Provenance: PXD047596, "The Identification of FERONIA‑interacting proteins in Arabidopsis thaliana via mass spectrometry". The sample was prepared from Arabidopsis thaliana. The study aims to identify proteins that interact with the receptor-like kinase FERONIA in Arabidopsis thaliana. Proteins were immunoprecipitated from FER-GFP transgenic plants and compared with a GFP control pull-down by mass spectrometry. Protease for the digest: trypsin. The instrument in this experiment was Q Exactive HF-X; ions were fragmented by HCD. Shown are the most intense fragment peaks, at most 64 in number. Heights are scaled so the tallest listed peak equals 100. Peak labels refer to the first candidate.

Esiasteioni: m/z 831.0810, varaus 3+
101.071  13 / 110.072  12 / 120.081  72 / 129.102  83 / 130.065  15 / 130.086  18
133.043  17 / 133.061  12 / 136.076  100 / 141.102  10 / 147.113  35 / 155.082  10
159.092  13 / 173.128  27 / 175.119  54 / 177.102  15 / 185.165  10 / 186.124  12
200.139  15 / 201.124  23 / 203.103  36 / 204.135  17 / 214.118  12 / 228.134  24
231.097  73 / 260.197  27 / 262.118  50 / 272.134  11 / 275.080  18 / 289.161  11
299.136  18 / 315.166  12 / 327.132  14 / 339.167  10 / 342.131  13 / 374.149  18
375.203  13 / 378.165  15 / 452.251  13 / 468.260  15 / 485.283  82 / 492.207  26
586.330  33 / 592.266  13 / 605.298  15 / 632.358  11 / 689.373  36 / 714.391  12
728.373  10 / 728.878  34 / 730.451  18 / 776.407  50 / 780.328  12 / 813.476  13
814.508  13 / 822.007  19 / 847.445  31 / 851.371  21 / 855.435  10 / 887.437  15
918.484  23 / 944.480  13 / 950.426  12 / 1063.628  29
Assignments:
| m/z | ion |
|---|---|
| 147.113 | y1 |
| 260.197 | y2 |
| 730.451 | y8 |
| 1063.628 | y11 |
| 887.437 | y18^2+ |
| 231.097 | b2 |
| 378.165 | b3 |
| 492.207 | b4 |
| 605.298 | b5 |
| 129.102 | y1-18 |
| 130.086 | y1-17 |
| 855.435 | y18-64^2+ |
| 203.103 | a2 |
| 214.118 | int. AAA |
| 315.166 | int. VSGA |
| 375.203 | int. FNI |
| 110.072 | H immonium |
| 120.081 | F immonium |
| 133.043 | C(cam) immonium |
Possible sequences: {"TEFNILSGTSM[Oxidation]AC[Carbamidomethyl]PHVSGAAALLK": "90%"}
Error: -1.4 ppm
Species: Arabidopsis thaliana
Precursor neutral mass: 2490.221 Da
Order not shown by the fragments: T1-E2, S7-C13, P14-V16, S17-L22